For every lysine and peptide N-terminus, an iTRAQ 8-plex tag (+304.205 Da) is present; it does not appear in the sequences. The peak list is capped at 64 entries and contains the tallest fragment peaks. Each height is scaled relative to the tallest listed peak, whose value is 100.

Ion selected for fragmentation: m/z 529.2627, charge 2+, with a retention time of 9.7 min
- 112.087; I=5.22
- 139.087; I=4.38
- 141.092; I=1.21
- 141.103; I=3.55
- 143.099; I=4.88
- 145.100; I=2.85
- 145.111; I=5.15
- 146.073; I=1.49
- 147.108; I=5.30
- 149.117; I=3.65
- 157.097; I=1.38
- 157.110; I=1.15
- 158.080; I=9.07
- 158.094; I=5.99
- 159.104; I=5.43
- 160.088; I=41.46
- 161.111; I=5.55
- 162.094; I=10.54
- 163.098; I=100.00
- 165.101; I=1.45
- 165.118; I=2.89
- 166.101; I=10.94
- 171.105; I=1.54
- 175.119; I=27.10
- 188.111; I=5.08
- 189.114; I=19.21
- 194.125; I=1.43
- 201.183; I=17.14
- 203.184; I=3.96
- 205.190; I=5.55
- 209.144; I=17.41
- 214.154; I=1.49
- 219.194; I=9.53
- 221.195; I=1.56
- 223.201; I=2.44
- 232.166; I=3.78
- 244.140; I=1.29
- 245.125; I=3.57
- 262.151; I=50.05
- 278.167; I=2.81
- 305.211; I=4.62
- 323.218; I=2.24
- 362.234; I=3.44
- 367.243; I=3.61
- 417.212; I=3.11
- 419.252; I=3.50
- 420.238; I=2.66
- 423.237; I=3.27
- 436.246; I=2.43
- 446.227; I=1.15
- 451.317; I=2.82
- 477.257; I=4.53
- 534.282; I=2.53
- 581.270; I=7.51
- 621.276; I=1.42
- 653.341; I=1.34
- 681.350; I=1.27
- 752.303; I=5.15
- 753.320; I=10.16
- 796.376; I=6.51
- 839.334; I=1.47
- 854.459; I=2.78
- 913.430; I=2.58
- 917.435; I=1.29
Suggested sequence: GDGFDSR [confident, 99%]
Modifications: only the fixed ones | Formula: C37[13C]7H68N13[15N]O16 | Monoisotopic mass: 1056.5143 Da | Mass error: -3.3 ppm | Intensity explained: 25% | Bond coverage: 6 of 6 | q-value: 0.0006 | Protein match: SERPINE1 mRNA binding protein 1b (A0A3Q1HPX1) | Organism: Acanthochromis polyacanthus | Residues whose order the peaks leave open: none
Assigned peaks:
y(1): 175.119
y(2): 262.151
y(5): 581.270
b(1): 362.234
b(2): 477.257
b(3): 534.282
b(4): 681.350
b(5): 796.376
y(1)-H2O: 157.110
y(1)-NH3: 158.094
y(2)-H2O: 244.140
y(2)-NH3: 245.125
imm. R-NH3: 112.087
whole tag: 305.211

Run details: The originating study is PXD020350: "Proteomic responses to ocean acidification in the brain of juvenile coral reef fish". Source species: Acanthochromis polyacanthus. Sample conditions: material: whole brain; time: juvenile, 5 weeks old; extract: protein, tryptic peptides, SCX fractionated; mixed channels: control and elevated CO2 (short-term, long-term, inter-generational) for sensitive and tolerant parental phenotypes. The protease here was trypsin. Instrument: Q Exactive HF.